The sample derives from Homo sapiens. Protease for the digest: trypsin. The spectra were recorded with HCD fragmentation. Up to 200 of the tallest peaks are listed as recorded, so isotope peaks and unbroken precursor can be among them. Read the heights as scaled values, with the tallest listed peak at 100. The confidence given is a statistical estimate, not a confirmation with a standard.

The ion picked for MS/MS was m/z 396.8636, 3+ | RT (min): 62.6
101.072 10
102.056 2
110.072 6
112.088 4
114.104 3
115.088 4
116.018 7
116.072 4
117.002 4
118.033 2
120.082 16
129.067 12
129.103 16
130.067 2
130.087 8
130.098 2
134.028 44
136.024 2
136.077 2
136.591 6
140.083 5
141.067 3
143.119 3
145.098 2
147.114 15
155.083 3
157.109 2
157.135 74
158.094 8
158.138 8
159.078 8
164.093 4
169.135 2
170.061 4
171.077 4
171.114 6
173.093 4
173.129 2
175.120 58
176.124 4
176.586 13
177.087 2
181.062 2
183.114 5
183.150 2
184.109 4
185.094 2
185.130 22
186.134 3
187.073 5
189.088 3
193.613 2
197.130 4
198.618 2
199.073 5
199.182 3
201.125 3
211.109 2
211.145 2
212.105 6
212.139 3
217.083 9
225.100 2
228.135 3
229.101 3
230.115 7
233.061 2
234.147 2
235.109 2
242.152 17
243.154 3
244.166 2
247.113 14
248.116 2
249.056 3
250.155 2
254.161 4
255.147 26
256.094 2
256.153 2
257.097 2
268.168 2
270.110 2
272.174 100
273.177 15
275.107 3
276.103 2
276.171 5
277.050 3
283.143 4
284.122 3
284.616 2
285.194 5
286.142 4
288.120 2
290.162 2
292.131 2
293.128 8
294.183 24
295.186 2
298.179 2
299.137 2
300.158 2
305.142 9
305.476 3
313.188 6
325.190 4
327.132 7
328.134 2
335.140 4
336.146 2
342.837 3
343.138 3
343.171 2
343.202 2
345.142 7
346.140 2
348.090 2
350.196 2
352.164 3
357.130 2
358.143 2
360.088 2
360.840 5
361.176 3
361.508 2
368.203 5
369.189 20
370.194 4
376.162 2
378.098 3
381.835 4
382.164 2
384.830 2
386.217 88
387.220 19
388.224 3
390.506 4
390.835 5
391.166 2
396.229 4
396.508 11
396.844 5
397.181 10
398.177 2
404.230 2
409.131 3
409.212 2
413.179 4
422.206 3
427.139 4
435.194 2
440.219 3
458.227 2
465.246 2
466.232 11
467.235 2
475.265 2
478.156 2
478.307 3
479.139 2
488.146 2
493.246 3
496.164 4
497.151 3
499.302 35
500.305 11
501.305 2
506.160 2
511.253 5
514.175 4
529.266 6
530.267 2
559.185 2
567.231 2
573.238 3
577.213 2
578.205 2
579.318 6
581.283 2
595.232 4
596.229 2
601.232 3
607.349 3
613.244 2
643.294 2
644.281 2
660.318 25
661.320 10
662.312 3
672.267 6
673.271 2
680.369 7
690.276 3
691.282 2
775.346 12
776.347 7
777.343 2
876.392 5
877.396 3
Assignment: ALGATDC[+57.0215]LN[+0.9840]PR
Posterior probability: 99%
Not ruled out: none found
Molecular formula: C48H81N15O18S; Error: +7.1 ppm; Explained intensity: 38%; Bond coverage: 7 of 10; Neutral mass: 1187.569 Da; Residues whose order the peaks leave open: A1-L2, C7-N9
Fragment annotation: immonium R-NH3 (112.088), y2++ (136.591), y1-H2O+ (157.109), a2+ (157.135), y1-NH3+ (158.094), a2+ iso1 (158.138), y1+ (175.120), y1+ iso1 (176.124), b2+ (185.130), b2+ iso1 (186.134), int(GAT-H2O) (212.105), int(GAT) (230.115), b3+ (242.152), b3+ iso1 (243.154), y2-H2O+ (254.161), y2-NH3+ (255.147), y2-NH3+ iso1 (256.153), int(ATD-H2O) (270.110), y2+ (272.174), y2+ iso1 (273.177), a4+ (285.194), int(ATD) (288.120), b4+ (313.188), int(LGAT) (343.202), int(GATD) (345.142), y3-H2O+ (369.189), y3-H2O+ iso1 (370.194), b6-H2O+ (511.253), b6+ (529.266), b6+ iso1 (530.267), y5-NH3+ (643.294), y5+ (660.318), y5+ iso1 (661.320), y6+ (775.346), y6+ iso1 (776.347), y7+ (876.392), y7+ iso1 (877.396)